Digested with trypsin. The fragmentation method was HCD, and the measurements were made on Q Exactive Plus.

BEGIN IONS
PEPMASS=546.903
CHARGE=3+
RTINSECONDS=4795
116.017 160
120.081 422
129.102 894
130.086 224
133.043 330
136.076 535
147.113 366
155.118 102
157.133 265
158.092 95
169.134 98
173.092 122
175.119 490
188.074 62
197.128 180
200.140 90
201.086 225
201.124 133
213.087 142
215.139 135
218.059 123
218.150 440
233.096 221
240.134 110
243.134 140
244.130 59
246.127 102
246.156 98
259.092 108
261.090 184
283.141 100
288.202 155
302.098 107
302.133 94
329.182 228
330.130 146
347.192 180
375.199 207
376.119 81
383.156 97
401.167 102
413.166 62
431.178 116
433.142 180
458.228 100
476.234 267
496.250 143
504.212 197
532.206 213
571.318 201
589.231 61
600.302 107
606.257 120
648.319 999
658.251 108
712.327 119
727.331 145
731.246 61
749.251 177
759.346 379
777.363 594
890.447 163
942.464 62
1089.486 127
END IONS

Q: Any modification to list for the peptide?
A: Yep: carbamidomethylation on C7.

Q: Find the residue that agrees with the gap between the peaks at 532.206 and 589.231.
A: Peak-to-peak difference 57.025; matches glycine (G), residue mass 57.021.

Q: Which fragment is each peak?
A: 147.113 (y1); 218.150 (y2); 347.192 (y3); 476.234 (y4); 648.319 (y6); 777.363 (y7); 890.447 (y8); 261.090 (b2); 376.119 (b3); 433.142 (b4); 532.206 (b5); 589.231 (b6); 129.102 (y1-H2O); 130.086 (y1-NH3); 200.140 (y2-H2O); 201.124 (y2-NH3); 329.182 (y3-H2O); 458.228 (y4-H2O); 759.346 (y7-H2O); 1089.486 (y10-H2O); 731.246 (b7-H2O); 233.096 (a2); 504.212 (a5); 173.092 (int(TA)); 201.086 (int(AE)); 215.139 (int(LE-CO)); 218.059 (int(GC[+57.0215])); 243.134 (int(LE)); 259.092 (int(EE)); 302.098 (int(EDG)); 302.133 (int(ETA)); 330.130 (int(AEE)); 401.167 (int(EDGV)); 431.178 (int(ETAE)); 133.043 (immonium C(cam))

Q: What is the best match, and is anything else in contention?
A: MEDGVGC[+57.0215]LETAEEAK, 99%

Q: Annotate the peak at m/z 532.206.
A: You are looking at b5 at m/z 532.206, which corresponds to the first 5 residues (MEDGV), charge 1+.